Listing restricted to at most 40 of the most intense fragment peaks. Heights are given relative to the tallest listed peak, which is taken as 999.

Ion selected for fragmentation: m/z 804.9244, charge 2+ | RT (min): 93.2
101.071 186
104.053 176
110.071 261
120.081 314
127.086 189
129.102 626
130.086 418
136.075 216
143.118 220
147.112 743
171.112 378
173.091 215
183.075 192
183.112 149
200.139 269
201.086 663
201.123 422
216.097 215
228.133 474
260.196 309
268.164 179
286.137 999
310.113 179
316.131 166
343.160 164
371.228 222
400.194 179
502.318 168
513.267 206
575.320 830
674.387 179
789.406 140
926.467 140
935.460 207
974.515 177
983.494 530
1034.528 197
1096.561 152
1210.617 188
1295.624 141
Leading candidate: VADINIGHDVPSMLK (0.99)
Calculated mass: 1607.8341 Da
Mass error: +0.1 ppm
Share of listed intensity explained: 68%
Peak annotations:
ion	m/z
M immonium	104.05
H immonium	110.07
y(1)-H2O+	129.10
y(1)-NH3+	130.09
a(2)+	143.12
y(1)+	147.11
b(2)+	171.11
IN-CO internal	200.14
IN internal	228.13
y(2)+	260.20
b(3)+	286.14
GHD internal	310.11
PSM internal	316.13
DIN internal	343.16
b(5)+	513.27
y(5)+	575.32
y(6)+	674.39
y(7)+	789.41
y(8)+	926.47
b(9)+	935.46
y(9)+	983.49
b(10)+	1034.53
y(10)+	1096.56
y(11)+	1210.62

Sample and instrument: The digest was prepared with trypsin. Setup: Q Exactive, HCD.